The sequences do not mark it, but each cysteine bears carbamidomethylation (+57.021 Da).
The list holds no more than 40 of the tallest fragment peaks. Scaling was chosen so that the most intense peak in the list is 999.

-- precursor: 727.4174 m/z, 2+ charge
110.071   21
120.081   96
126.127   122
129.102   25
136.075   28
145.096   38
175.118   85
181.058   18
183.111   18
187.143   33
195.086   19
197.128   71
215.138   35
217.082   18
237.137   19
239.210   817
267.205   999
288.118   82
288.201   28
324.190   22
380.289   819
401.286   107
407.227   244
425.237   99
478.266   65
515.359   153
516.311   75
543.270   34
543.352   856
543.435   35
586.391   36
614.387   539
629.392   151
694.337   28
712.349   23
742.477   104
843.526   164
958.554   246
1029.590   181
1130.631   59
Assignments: y8 (958.554); b4-H2O (407.227); y9 (1029.590); y7 (843.526); y5 (629.392); y3 (401.286); y6 (742.477); b4 (425.237); y1 (175.118); int TAD (288.118); y4 (516.311); b5-H2O (478.266); y10 (1130.631); b7-H2O (694.337); y2 (288.201); b7 (712.349); b3 (324.190); a2 (183.111)
Peptide: (-17.03)-QVLTADTLLDLIR
Match probability: 0.99
Elemental formula: C65H112N16O21
Calculated monoisotopic mass: 1452.8188 Da
Precursor error: +1.0 ppm
Explained intensity: 27%
Bonds covered: 10 of 12
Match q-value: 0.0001
Measured neutral mass: 1452.820 Da

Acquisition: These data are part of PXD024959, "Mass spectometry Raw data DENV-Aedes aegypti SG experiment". Organisms in this study: Aedes aegypti and Dengue virus. The proteins were cleaved with trypsin.